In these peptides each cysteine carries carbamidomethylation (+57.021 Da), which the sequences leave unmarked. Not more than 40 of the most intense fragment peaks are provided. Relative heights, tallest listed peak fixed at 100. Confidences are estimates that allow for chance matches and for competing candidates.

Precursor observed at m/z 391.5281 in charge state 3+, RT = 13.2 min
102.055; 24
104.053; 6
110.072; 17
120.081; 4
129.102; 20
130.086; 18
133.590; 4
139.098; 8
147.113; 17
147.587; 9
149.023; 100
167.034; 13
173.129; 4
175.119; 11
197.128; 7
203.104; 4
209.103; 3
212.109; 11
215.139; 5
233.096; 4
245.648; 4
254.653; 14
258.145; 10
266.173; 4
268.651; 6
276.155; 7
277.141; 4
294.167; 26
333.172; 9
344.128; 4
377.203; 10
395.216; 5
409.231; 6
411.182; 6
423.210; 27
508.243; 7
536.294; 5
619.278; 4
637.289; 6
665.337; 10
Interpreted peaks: 147.113 = y1, 276.155 = y2, 377.203 = y3, 508.243 = y4, 637.289 = y5, 294.167 = b2, 147.587 = b2²⁺, 423.210 = b3, 212.109 = b3²⁺, 536.294 = b4, 268.651 = b4²⁺, 665.337 = b5, 333.172 = b5²⁺, 129.102 = y1-H2O, 130.086 = y1-NH3, 258.145 = y2-H2O, 619.278 = y5-H2O, 277.141 = b2-NH3, 203.104 = b3-H2O²⁺, 266.173 = a2, 395.216 = a3, 233.096 = internal MT, 102.055 = imm. E, 104.053 = imm. M, 110.072 = imm. H
Top hit: RHEIEMTEK
Assignment confidence: very strong
Competing matches: nothing close
Calculated monoisotopic mass: 1171.5656 Da
Share of listed intensity explained: 59%
Cleavages seen: 7 of 8
Protein: Laminin subunit alpha-2 (LAMA2, P24043)
Protein positions: 1301-1309
Taxon: Homo sapiens
Cleavage: one end was not made by the enzyme

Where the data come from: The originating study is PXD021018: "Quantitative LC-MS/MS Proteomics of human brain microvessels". Organism: Homo sapiens. Experimental condition: material: brain microvessels; extract: tryptic peptides (FASP). Protein digestion was performed with trypsin. These are HCD spectra acquired on Q Exactive HF.